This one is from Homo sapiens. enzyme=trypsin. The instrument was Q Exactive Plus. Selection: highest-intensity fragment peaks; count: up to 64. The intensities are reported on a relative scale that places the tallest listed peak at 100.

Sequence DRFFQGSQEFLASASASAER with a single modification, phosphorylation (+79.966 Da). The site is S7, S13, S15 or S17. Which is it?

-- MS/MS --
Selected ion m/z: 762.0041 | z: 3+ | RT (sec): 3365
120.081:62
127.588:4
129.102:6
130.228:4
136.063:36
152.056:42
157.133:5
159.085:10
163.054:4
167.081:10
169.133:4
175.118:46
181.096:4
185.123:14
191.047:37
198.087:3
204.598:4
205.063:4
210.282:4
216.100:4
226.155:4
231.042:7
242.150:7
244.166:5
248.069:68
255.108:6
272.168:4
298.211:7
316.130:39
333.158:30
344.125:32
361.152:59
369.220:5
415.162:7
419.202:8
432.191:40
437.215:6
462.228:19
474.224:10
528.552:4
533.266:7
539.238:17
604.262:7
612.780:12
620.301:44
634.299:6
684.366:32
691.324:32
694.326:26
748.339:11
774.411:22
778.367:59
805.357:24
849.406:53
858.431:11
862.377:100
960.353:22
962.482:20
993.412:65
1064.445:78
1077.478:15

Result: site S7, DRFFQGS(ph)QEFLASASASAER. Fits S7, not S13: y8 at 778.367, y9 at 849.406 and y10 at 962.482. S7 accounts for y6 at 620.301, y8 at 778.367 and y9 at 849.406, which S15 cannot do. The ion evidence from y6 at 620.301, y8 at 778.367 and y9 at 849.406 matches a modified S7 and not a modification on S17.

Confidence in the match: 99%
Marked peaks:
120.08 → immonium F
778.37 → y8
849.41 → y9
175.12 → y1
620.30 → y6
691.32 → y7
694.33 → b5
962.48 → y10
462.23 → y4
539.24 → b9-H3PO4++
1077.48 → b9-H3PO4
612.78 → b10-H3PO4++
748.34 → b13-H3PO4++
419.20 → b3
533.27 → y5
255.11 → b2-NH3